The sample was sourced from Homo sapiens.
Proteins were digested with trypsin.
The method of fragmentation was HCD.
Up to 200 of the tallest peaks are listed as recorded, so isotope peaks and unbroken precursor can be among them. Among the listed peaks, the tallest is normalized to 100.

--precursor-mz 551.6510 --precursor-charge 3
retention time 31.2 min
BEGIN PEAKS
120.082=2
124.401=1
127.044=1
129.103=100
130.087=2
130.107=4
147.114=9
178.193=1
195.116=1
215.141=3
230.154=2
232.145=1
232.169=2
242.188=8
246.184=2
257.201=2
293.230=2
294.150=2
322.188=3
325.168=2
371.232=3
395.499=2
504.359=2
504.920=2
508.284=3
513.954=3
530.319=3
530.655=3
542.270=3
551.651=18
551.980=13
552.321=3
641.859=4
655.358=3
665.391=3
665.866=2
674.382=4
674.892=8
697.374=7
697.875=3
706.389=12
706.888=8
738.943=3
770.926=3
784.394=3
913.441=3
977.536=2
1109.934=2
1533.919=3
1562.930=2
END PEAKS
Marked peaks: 147.114 y1 +K | 294.150 y2 +M(ox) | 542.270 y4 +FT | 655.358 y5 +L | 784.394 y6 +E | 913.441 y7 +E | 641.859 y10 2+ +LKK | 706.389 y11 2+ +E | 513.954 y12 3+ +K | 242.188 b2 +LK | 371.232 b3 +E | 129.103 y1-H2O | 130.087 y1-NH3 | 230.154 y2-CH4SO | 977.536 y8-CH4SO | 674.382 y11-CH4SO 2+ | 697.374 y11-H2O 2+ | 530.319 p-CH4SO 3+ | 551.651 p 3+ | 120.082 F immonium | 130.107 y1-H2O isotope | 530.655 p-CH4SO 3+ isotope | 697.875 y11-H2O 2+ isotope | 706.888 y11 2+ isotope
Proposed peptides: {"LKELKKEELFTM(ox)K": "almost certain, 99%"}
Theoretical neutral mass: 1651.9219 Da
Precursor error: +5.6 ppm
Cleavages seen: 9 of 12
Source protein: PDZ domain-containing protein GIPC2 (GIPC2, Q8TF65)
Protein's organism: Homo sapiens